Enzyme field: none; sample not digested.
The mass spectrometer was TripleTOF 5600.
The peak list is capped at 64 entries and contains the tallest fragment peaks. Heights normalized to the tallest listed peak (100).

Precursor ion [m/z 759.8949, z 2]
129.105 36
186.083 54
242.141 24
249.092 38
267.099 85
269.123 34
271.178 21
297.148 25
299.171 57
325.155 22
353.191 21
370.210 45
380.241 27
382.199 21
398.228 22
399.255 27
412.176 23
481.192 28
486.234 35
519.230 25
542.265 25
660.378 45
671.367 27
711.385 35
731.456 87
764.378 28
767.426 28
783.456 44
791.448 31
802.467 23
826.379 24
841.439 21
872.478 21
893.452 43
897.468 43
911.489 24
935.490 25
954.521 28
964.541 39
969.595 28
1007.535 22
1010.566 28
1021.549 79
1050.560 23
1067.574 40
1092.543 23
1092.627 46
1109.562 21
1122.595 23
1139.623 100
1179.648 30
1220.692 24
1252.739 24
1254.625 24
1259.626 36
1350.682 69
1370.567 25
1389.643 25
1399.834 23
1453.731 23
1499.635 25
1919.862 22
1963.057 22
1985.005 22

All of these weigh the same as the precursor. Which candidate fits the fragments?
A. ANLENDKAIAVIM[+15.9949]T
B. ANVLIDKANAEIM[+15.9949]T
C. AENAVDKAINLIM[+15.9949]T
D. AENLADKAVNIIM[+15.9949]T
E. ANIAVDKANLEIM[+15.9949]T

Option: E; peptide: ANIAVDKANLEIM[+15.9949]T. The matched b and y ions number 6 for A, 7 for B, 4 for C, 3 for D and 10 for E.

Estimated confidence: 99%
Peaks accounted for:
* 186.08 = b2
* 249.09 = y2-H2O
* 267.10 = y2
* 271.18 = a3
* 299.17 = b3
* 353.19 = b4-NH3
* 370.21 = b4
* 783.46 = b8
* 897.47 = b9
* 935.49 = y8
* 1010.57 = b10
* 1122.60 = b11-NH3
* 1139.62 = b11
* 1252.74 = b12